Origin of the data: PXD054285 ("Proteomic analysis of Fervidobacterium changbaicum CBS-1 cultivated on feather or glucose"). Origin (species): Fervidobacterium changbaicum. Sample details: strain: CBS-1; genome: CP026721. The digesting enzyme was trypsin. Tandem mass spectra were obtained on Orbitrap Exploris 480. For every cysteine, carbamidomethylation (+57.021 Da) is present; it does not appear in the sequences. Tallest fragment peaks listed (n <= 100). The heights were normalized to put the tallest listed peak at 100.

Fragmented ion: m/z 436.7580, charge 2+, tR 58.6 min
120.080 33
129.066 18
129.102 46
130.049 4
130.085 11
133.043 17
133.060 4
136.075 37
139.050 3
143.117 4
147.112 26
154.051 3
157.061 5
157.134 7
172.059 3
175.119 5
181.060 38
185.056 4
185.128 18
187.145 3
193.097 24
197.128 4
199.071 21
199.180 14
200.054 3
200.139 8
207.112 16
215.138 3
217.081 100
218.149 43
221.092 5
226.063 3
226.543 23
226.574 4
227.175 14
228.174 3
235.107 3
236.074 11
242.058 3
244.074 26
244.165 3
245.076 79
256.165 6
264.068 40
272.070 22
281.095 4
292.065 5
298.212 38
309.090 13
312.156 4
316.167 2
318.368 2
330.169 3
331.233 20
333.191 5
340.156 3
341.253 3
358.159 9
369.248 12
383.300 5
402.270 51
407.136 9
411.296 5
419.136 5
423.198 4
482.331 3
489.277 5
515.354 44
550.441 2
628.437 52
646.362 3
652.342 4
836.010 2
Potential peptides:
1. DELIALAK: near certain
Modified residues: none; Molecular formula: C39H69N9O13; Calculated mass: 871.5015 Da; Cleavages seen: 6 of 7; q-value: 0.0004; Protein: Maltose ABC transporter substrate-binding protein (CBS1_02385, A0ABX5QQG3); Location: 146-153; Order taken from the database: D1-E2
Annotation: 147.112 is y1 +K; 218.149 is y2 +A; 331.233 is y3 +L; 402.270 is y4 +A; 515.354 is y5 +I; 628.437 is y6 +L; 245.076 is b2 +DE; 358.159 is b3 +L; 129.102 is y1-H2O; 130.085 is y1-NH3; 200.139 is y2-H2O; 217.081 is a2; 330.169 is a3; 157.134 is int IA-CO; 185.128 is int IA; 199.180 is int LI-CO; 227.175 is int LI; 256.165 is int ALA; 298.212 is int LIA; 369.248 is int IALA; 411.296 is int LIAL